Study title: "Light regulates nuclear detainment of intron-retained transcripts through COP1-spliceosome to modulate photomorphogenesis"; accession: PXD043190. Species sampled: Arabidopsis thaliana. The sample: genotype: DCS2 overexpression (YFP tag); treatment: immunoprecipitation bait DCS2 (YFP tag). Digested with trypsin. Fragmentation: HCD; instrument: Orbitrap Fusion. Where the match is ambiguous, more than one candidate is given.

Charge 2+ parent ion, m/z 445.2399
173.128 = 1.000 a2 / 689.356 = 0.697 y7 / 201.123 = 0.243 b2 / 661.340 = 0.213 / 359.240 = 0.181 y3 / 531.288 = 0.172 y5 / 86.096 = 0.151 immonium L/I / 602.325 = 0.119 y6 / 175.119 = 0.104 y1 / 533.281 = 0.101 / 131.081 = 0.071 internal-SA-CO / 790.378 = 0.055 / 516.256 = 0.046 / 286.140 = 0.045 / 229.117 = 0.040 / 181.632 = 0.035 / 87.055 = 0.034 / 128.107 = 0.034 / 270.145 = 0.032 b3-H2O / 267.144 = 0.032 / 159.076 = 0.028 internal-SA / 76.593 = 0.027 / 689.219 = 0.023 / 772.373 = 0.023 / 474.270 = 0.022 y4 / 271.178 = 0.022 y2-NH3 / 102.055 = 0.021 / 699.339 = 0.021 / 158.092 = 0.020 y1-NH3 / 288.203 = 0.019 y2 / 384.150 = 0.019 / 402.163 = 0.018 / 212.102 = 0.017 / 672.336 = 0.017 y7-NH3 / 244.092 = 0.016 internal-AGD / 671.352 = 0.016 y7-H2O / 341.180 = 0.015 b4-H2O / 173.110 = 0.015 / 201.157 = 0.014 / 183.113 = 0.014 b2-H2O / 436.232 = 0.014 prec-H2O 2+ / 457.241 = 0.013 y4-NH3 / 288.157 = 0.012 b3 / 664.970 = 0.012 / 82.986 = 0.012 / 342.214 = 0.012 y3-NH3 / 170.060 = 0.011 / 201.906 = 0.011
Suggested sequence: SISAGDALR - confident, 99%
Mods: none; Chemical formula: C36H64N12O14; Mass error: -1.4 ppm; Share of listed intensity explained: 77%; Cleavages seen: 7 of 8; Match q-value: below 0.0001; Neutral mass: 888.465 Da